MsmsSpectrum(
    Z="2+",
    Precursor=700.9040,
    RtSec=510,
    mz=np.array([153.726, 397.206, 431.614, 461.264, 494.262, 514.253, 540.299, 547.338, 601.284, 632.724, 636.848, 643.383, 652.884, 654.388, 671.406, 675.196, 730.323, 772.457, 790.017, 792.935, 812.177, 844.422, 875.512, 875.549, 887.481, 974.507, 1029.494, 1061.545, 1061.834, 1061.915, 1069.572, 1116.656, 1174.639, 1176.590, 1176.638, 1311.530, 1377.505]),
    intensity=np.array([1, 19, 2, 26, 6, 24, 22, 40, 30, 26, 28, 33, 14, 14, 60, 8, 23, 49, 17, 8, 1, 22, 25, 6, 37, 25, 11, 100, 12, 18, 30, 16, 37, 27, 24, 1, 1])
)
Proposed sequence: LLLSSDTPIEGKK (confident, 99%)
Formula: C62H109N15O21
Matched intensity: 47%
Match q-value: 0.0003
Observed mass: 1399.793 Da
Order not shown by the fragments: P8-I9, G11-K13
Labelled peaks: 397.206 is int PIEG; 461.264 is y4+; 654.388 is y6-NH3+; 671.406 is y6+; 772.457 is y7+; 887.481 is y8+; 974.507 is y9+; 1061.545 is y10+; 1069.572 is b10+; 1174.639 is y11+

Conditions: Protease used: trypsin.